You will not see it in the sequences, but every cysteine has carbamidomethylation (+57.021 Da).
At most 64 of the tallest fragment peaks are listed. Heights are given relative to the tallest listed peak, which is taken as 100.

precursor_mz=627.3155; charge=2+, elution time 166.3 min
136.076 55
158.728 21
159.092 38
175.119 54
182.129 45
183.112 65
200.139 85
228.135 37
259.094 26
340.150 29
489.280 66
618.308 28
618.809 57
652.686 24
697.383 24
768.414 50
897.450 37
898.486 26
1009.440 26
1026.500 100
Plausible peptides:
- QVEEAAHSLNR: 99%
Modified residues: none
Calculated monoisotopic mass: 1252.6160 Da
Bonds covered: 6 of 10
From protein: DNA repair protein RecN (recN, Q1LPP2)
Position in protein: 279-289
Organism: Cupriavidus metallidurans
Precursor neutral mass: 1252.616 Da
Peptide ends: one end was not made by the enzyme
Peaks accounted for: 175.119 -> y1 | 200.139 -> a2 | 228.135 -> b2 | 259.094 -> int EE | 340.150 -> b3-NH3 | 489.280 -> y4 | 618.308 -> p-H2O²⁺ | 618.809 -> p-NH3²⁺ | 697.383 -> y6 | 768.414 -> y7 | 897.450 -> y8 | 1026.500 -> y9

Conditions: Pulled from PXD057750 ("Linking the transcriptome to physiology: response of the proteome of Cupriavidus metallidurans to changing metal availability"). Organism: Cupriavidus metallidurans CH34. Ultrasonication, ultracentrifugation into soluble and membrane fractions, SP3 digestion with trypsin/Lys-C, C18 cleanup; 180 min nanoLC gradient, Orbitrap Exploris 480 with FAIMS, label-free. Experimental condition: medium: Tris-buffered mineral salt medium with sodium gluconate. The peptides come from proteins digested with trypsin. Acquired on Orbitrap Exploris 480 with HCD.